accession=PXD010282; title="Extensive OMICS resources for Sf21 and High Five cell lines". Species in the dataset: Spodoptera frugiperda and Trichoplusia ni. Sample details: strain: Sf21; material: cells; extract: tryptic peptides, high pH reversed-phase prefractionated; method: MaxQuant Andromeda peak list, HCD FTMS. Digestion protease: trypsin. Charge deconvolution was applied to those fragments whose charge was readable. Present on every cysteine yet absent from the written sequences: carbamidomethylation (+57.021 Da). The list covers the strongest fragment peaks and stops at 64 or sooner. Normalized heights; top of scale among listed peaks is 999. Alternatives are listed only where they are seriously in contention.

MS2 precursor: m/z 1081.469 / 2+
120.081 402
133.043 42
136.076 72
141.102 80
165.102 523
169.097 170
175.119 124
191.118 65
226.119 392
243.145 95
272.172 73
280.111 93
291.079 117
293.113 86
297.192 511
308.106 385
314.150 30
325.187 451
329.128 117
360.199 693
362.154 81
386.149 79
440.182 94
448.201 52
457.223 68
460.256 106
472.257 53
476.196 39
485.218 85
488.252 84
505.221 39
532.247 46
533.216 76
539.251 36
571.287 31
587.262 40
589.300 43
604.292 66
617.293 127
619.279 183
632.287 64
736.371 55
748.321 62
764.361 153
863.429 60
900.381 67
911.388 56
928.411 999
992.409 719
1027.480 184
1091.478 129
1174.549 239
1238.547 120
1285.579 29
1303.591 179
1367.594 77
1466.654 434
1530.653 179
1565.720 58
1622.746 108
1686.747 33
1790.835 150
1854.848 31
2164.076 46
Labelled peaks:
| m/z | ion |
|---|---|
| 175.119 | y1+ |
| 360.199 | y3+ |
| 532.247 | y5+ |
| 619.279 | y6+ |
| 748.321 | y7+ |
| 992.409 | y9+ |
| 1091.478 | y10+ |
| 1238.547 | y11+ |
| 1367.594 | y12+ |
| 1530.653 | y13+ |
| 1686.747 | y15+ |
| 308.106 | b2+ |
| 476.196 | b4+ |
| 533.216 | b5+ |
| 632.287 | b6+ |
| 928.411 | y9-CH4SO+ |
| 1027.480 | y10-CH4SO+ |
| 1174.549 | y11-CH4SO+ |
| 1303.591 | y12-CH4SO+ |
| 1466.654 | y13-CH4SO+ |
| 1565.720 | y14-CH4SO+ |
| 1622.746 | y15-CH4SO+ |
| 1790.835 | y17-CH4SO+ |
| 280.111 | a2+ |
| 448.201 | a4+ |
| 505.221 | a5+ |
| 604.292 | a6+ |
| 226.119 | internal-PAG |
| 325.187 | internal-PAGV |
| 329.128 | internal-CPA |
| 386.149 | internal-CPAG |
| 440.182 | internal-YEF |
| 488.252 | internal-PAGVY |
| 539.251 | internal-VYEF |
| 617.293 | internal-PAGVYE |
| 120.081 | imm. F |
| 133.043 | imm. C(cam) |
| 136.076 | imm. Y |
Matches:
* FCPAGVYEFVPM[Oxidation]ESGDGQR (high)
Order taken from the database: F1-C2, P3-A4, P11-M12, G15-D16, G17-Q18